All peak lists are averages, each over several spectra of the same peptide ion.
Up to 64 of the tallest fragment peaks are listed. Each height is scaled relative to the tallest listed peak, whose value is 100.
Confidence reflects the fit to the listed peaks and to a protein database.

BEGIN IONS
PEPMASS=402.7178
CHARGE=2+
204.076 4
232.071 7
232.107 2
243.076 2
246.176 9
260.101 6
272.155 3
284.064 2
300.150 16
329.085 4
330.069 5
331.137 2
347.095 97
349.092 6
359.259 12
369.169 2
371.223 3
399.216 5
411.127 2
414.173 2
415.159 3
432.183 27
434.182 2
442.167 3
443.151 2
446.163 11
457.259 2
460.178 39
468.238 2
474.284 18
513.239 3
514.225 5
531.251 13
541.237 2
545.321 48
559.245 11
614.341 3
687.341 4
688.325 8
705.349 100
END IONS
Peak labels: y2+ (246.176); y3+ (359.259); y4+ (474.284); y5+ (545.321); y6+ (705.349); b2+ (260.101); b3+ (331.137); b4+ (446.163); b5+ (559.245); y4-NH3+ (457.259); y6-H2O+ (687.341); y6-NH3+ (688.325); b5-H2O+ (541.237); a2+ (232.107); a5+ (531.251); internal C(+57.02)A-CO (204.076); internal C(+57.02)A (232.071); internal ADL (300.150); internal C(+57.02)AD (347.095); internal ADLV (399.216); internal C(+57.02)ADL (460.178)
Suggested sequence: VC(+57.02)ADLVK [confident]
Bonds covered: 5 of 6
Protein: Small ribosomal subunit protein uS10 (RPS20, Q08068)
Position in protein: 3-9

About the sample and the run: Sample from Zea mays. MS2 fragmentation method: CID.